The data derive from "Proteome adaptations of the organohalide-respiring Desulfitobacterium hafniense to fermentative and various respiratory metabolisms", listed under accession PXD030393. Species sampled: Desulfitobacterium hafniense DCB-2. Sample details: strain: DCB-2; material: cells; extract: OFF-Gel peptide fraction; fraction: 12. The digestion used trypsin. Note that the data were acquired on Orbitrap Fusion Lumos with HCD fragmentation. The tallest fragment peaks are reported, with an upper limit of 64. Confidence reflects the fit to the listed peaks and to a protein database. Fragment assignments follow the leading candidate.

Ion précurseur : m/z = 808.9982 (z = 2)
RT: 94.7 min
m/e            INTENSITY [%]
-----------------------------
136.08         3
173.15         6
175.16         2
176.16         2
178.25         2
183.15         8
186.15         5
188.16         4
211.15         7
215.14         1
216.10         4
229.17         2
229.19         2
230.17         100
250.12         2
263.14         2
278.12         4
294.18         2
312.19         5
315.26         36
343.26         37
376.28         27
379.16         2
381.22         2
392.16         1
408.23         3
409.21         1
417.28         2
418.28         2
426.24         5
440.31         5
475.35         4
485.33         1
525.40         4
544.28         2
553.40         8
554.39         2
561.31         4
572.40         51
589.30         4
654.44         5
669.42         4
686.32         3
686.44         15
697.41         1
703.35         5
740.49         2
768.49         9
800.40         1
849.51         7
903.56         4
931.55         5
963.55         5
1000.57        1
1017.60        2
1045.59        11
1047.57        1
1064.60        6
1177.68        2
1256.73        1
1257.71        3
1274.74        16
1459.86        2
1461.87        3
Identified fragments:
y1 +K[TMT6plex]	376.28
y2 +V	475.35
y3 +P	572.40
y4 +N	686.44
y5 +Y	849.51
y6 +N	963.55
y7 +T	1064.60
y8 +L	1177.68
y9 +P	1274.74
b1 +[TMT6plex]-L	343.26
b2 +P	440.31
b3 +L	553.40
b4 +T	654.44
b5 +N	768.49
b6 +Y	931.55
b7 +N	1045.59
y3-H2O	554.39
y4-NH3	669.42
y7-NH3	1047.57
y9-H2O	1256.73
y9-NH3	1257.71
a1	315.26
a3	525.40
a5	740.49
a6	903.56
a7	1017.60
int(PL-CO)	183.15
int(PL)	211.15
int(LT)	215.14
int(TN)	216.10
int(NY-CO)	250.12
int(NY)	278.12
int(PLT-H2O)	294.18
int(PLT)	312.19
int(TNY)	379.16
int(NYN)	392.16
int(PLTN)	426.24
int(PLTNY)	589.30
int(PLTNYN)	703.35
immonium Y	136.08
intact tag	230.17
Best candidate: [TMT6plex]-LPLTNYNPVK[TMT6plex] (confidence 0.99)
PTMs: a TMT 6/10/11-plex tag on the N-terminus and a TMT 6/10/11-plex tag on K10; Molecular formula: C70[13C]8H127N15[15N]2O19; Theoretical neutral mass: 1615.9703 Da; Error: +7.1 ppm; Bonds covered: 9 of 9; Protein's organism: Desulfitobacterium hafniense; Measured neutral mass: 1615.982 Da